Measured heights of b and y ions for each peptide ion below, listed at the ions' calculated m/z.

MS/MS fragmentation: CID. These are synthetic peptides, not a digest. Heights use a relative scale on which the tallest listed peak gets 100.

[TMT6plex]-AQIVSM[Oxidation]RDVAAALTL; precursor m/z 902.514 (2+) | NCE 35
429.2659 7 b2+
573.8105 14 b8++
641.4184 14 b4+
658.4134 14 y7+
694.3819 21 b11++
729.9005 86 b12++
786.4425 100 b13++
836.9663 79 b14++

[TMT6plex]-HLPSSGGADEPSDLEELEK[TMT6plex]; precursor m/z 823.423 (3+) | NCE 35
367.2291 8 b1+
376.2757 32 y1+
433.2401 5 b7++
468.7587 5 b8++
480.3132 17 b2+
505.3183 63 y2+
526.2722 33 b9++
577.3660 4 b3+
590.7935 44 b10++
618.4024 40 y3+
639.3198 6 b11++
644.8453 65 y9++
664.3979 4 b4+
682.8358 6 b12++
709.3666 5 y10++
740.3493 72 b13++
747.4450 46 y4+
751.4300 3 b5+
766.8801 4 y11++
796.8914 56 b14++
802.3987 5 y12++
808.4515 7 b6+
859.4201 3 y14++
861.4126 69 b15++
865.4730 3 b7+
876.4876 38 y5+
902.9362 2 y15++
925.9339 100 b16++
936.5101 9 b8+
946.4521 1 y16++
982.4760 91 b17++
989.5717 14 y6+
994.9785 7 y17++
1046.9972 75 b18++
1051.5370 27 b9+
1104.5986 9 y7+
1180.5796 43 b10+
1191.6306 3 y8+
1288.6833 24 y9+
1417.7260 3 y10+
1479.6913 2 b13+
1532.7529 2 y11+

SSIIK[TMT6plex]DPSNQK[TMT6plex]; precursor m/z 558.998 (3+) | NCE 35
175.0713 2 b2+
288.1554 3 b3+
309.6923 1 y3++
376.2757 15 y1+
379.7523 2 b5++
401.2395 2 b4+
401.7346 42 y5++
437.2658 4 b6++
459.2481 4 y6++
485.7922 5 b7++
504.3343 16 y2+
529.3082 3 b8++
586.3297 100 b9++
618.3773 5 y3+
637.8771 17 y7++
650.3589 6 b10++
694.4191 7 y8++
705.4092 4 y4+
750.9611 6 y9++
758.4974 21 b5+
802.4620 9 y5+
873.5243 18 b6+
917.4890 2 y6+

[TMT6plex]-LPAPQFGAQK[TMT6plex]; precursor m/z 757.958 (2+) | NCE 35
343.2543 41 b1+
376.2757 13 y1+
440.3070 3 b2+
502.7899 33 y7++
504.3343 8 y2+
511.3441 16 b3+
538.3085 3 y8++
575.3714 4 y3+
586.8349 19 y9++
608.3969 2 b4+
632.3929 13 y4+
736.4555 16 b5+
779.4613 13 y5+
883.5239 4 b6+
907.5199 1 y6+
940.5453 2 b7+
1004.5726 31 y7+
1011.5825 3 b8+
1075.6097 3 y8+
1139.6411 5 b9+
1172.6625 100 y9+

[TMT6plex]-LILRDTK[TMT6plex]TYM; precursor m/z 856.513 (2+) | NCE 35
313.1216 1 y2+
343.2543 14 b1+
456.3383 15 b2+
569.4224 8 b3+
572.3051 2 y7++
628.8472 4 y8++
649.9316 32 b7++
685.3892 8 y9++
700.4555 15 b8++
725.5235 36 b4+
771.4272 13 y4+
781.9872 100 b9++
840.5505 78 b5+
872.4749 60 y5+
941.5981 3 b6+
987.5018 19 y6+
1143.6029 5 y7+
1256.6870 5 y8+
1298.8561 1 b7+
1369.7711 7 y9+

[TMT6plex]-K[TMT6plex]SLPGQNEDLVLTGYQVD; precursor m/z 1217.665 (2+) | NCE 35
587.4281 10 b1+
674.4601 11 b2+
682.3043 3 y6+
714.3984 66 b9++
770.9404 55 b10++
787.5442 36 b3+
795.3883 8 y7+
820.4746 55 b11++
877.0167 35 b12++
884.5970 1 b4+
894.4567 2 y8+
927.5405 18 b13++
941.6184 3 b5+
956.0512 15 b14++
1007.5408 3 y9+
1037.5829 16 b15++
1069.6770 10 b6+
1101.6122 100 b16++
1151.1464 59 b17++
1183.7200 5 b7+
1312.7626 9 b8+
1427.7894 32 b9+
1540.8735 18 b10+
1639.9419 45 b11+
1647.7860 12 y15+
1753.0260 23 b12+
1854.0737 4 b13+
1911.0951 2 b14+

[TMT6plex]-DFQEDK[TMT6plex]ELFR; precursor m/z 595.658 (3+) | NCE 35
175.1190 5 y1+
322.1874 3 y2+
345.1971 14 b1+
435.2714 19 y3+
461.2896 100 y5++
492.2656 6 b2+
518.8030 27 y6++
564.3140 4 y4+
583.3243 4 y7++
611.3294 11 b6++
620.3242 6 b3+
647.3536 2 y8++
675.8507 47 b7++
720.8879 49 y9++
732.3928 43 b8++
749.3668 11 b4+
805.9269 40 b9++
864.3937 44 b5+
921.5719 2 y5+

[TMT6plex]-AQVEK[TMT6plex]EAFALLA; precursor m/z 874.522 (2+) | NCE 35
301.2073 1 b1+
429.2659 1 b2+
528.3343 2 b3+
572.3423 6 b6++
607.8609 8 b7++
610.8580 1 y9++
657.3769 4 b4+
660.3923 1 y10++
681.3951 25 b8++
716.9136 78 b9++
724.4215 2 y11++
773.4557 100 b10++
829.9977 43 b11++
1091.6663 2 y8+
1143.6774 1 b6+
1214.7145 1 b7+
1220.7089 1 y9+
1447.8358 2 y11+

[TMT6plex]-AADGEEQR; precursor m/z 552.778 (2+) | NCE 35
175.1190 7 y1+
301.2073 7 b1+
303.1775 41 y2+
372.2444 10 b2+
432.2201 21 y3+
487.2714 100 b3+
618.2842 83 y5+
673.3354 38 b5+
733.3111 7 y6+
802.3781 62 b6+
804.3483 10 y7+
930.4366 14 b7+

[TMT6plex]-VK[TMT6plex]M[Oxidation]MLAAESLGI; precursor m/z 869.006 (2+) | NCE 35
329.2386 2 b1+
574.8504 16 b6++
589.3192 2 y6+
610.3690 23 b7++
674.8903 68 b8++
686.4965 66 b2+
704.8907 6 y11++
718.4063 100 b9++
773.4404 6 y8+
774.9483 40 b10++
803.4590 89 b11++
833.5319 2 b3+
964.5724 2 b4+
1077.6565 4 b5+
1148.6936 5 b6+
1219.7307 5 b7+
1348.7733 4 b8+
1408.7742 2 y11+
1435.8053 2 b9+

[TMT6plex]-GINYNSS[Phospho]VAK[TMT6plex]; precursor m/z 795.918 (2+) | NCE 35
287.1917 6 b1+
376.2757 59 y1+
400.2757 26 b2+
447.3128 54 y2+
457.7309 2 y6++
514.3187 27 b3+
539.2626 2 y7++
546.3813 100 y3+
596.2841 1 y8++
652.8261 3 y9++
677.3820 36 b4+
713.3796 15 y4+
791.4249 2 b5+
878.4570 21 b6+
914.4546 13 y6+
1045.4553 5 b7+
1077.5179 14 y7+
1191.5608 18 y8+
1215.5608 35 b9+
1304.6449 4 y9+

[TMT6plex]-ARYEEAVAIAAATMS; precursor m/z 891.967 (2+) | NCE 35
457.3084 2 b2+
524.7849 10 b7++
551.2494 3 y6+
560.3034 33 b8++
616.8455 48 b9++
652.3640 81 b10++
664.3334 5 y7+
687.8826 54 b11++
723.4011 100 b12++
735.3705 2 y8+
741.8665 3 y14++
749.4144 5 b4+
773.9250 83 b13++
839.4452 56 b14++
878.4570 3 b5+
949.4941 5 b6+
1048.5625 14 b7+
1119.5996 16 b8+
1232.6836 24 b9+
1303.7208 11 b10+
1326.6246 3 y13+
1374.7579 8 b11+
1445.7950 6 b12+
1546.8427 2 b13+